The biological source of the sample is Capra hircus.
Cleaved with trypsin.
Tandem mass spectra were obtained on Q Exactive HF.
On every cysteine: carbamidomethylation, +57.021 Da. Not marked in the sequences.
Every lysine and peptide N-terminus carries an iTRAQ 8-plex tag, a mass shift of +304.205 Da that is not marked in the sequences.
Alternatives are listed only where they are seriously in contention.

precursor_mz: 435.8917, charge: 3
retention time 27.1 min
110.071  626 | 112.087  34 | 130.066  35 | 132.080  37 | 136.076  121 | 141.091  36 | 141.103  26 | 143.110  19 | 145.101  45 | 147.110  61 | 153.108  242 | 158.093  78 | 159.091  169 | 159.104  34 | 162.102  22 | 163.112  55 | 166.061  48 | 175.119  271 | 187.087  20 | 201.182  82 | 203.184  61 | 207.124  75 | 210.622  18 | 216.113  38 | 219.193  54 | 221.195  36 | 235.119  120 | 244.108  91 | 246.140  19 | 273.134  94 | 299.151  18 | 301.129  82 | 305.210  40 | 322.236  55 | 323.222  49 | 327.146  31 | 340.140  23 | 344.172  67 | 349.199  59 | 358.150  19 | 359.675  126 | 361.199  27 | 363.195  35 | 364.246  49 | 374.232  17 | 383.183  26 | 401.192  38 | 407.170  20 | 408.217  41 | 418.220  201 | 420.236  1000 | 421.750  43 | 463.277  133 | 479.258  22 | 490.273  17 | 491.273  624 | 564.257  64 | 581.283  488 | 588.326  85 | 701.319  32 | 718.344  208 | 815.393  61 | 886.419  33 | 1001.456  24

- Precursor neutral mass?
  First m/z − 1.00728, then × 3: 1304.653 Da.

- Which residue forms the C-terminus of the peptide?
  Arginine [R].

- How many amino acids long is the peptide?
  8 residues long.

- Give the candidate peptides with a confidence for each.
  DAPHYGWR
Match probability: 99%

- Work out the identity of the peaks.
  420.236: b1, 110.071: Imm-H, 491.273: b2, 581.283: y4, 175.119: y1, 718.344: y5, 418.220: y3, 159.091: Imm-W, 463.277: a2, 359.675: y5++, 136.076: Imm-Y, 235.119: internal PH, 273.134: internal HY-CO, 244.108: internal GW, 588.326: b3, 301.129: internal HY, 158.093: y1-NH3, 207.124: internal PH-CO, 344.172: y2-NH3, 564.257: y4-NH3, 815.393: y6, 305.210: cleaved tag, 216.113: internal GW-CO, 401.192: y3-NH3, 363.195: b4++, 112.087: Imm-R-NH3, 886.419: y7, 701.319: y5-NH3, 361.199: y2, 407.170: internal YGW, 358.150: internal HYG

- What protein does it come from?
  thioredoxin-disulfide reductase (NADPH) (TXNRD2, A0A8C2S2W5), residues 108 to 115.

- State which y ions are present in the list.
  y1, y2, y3, y4, y5, y6 and y7.

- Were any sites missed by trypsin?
  No missed cleavages.